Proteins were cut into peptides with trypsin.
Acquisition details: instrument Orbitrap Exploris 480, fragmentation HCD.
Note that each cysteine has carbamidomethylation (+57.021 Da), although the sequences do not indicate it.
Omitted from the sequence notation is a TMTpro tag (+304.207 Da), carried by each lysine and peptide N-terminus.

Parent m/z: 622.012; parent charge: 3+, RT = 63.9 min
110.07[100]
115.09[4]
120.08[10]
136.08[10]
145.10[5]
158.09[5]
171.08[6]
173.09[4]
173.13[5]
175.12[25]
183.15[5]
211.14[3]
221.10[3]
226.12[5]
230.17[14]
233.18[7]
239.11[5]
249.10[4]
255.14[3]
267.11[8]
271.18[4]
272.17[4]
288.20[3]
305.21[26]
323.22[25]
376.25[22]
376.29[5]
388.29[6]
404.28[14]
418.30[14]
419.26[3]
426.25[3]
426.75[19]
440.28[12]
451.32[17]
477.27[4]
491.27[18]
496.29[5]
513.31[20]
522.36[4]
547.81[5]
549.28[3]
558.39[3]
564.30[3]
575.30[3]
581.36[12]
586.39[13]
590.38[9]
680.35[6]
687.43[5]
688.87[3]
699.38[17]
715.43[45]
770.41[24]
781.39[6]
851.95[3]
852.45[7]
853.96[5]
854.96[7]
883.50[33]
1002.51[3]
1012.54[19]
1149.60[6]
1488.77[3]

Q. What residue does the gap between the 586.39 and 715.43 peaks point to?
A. gap=129.04; residue=glutamate (E); residue mass=129.04

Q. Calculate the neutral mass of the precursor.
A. From (m/z − 1.00728) × 3 we get 1863.014 Da.

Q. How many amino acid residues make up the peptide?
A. Peptide length = 14 residues.

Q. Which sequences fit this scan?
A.
* APLEHELAGEPQLR	confident

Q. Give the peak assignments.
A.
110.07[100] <immonium H>
115.09[4] <none>
120.08[10] <none>
136.08[10] <none>
145.10[5] <none>
158.09[5] <y1-NH3+>
171.08[6] <none>
173.09[4] <none>
173.13[5] <none>
175.12[25] <y1+>
183.15[5] <internal PL-CO>
211.14[3] <internal PL>
221.10[3] <none>
226.12[5] <internal PQ>
230.17[14] <none>
233.18[7] <none>
239.11[5] <internal EH-CO>
249.10[4] <internal EH-H2O>
255.14[3] <none>
267.11[8] <internal EH>
271.18[4] <y2-NH3+>
272.17[4] <none>
288.20[3] <y2+>
305.21[26] <intact tag>
323.22[25] <none>
376.25[22] <b1+>
376.29[5] <none>
388.29[6] <none>
404.28[14] <none>
418.30[14] <none>
419.26[3] <none>
426.25[3] <none>
426.75[19] <b5++>
440.28[12] <none>
451.32[17] <none>
477.27[4] <none>
491.27[18] <b6++>
496.29[5] <y4-NH3+>
513.31[20] <y4+>
522.36[4] <none>
547.81[5] <b7++>
549.28[3] <none>
558.39[3] <a3+>
564.30[3] <none>
575.30[3] <y10++>
581.36[12] <none>
586.39[13] <b3+>
590.38[9] <none>
680.35[6] <none>
687.43[5] <a4+>
688.87[3] <none>
699.38[17] <y6+>
715.43[45] <b4+>
770.41[24] <y7+>
781.39[6] <none>
851.95[3] <none>
852.45[7] <none>
853.96[5] <none>
854.96[7] <none>
883.50[33] <y8+>
1002.51[3] <none>
1012.54[19] <y9+>
1149.60[6] <y10+>
1488.77[3] <y13+>

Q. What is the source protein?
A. Chloride intracellular channel protein 3 (CLIC3, O95833), residues 144 to 157.

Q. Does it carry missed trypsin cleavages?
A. The peptide contains none.

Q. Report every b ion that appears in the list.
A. b1, b3, b4, b5, b6 and b7.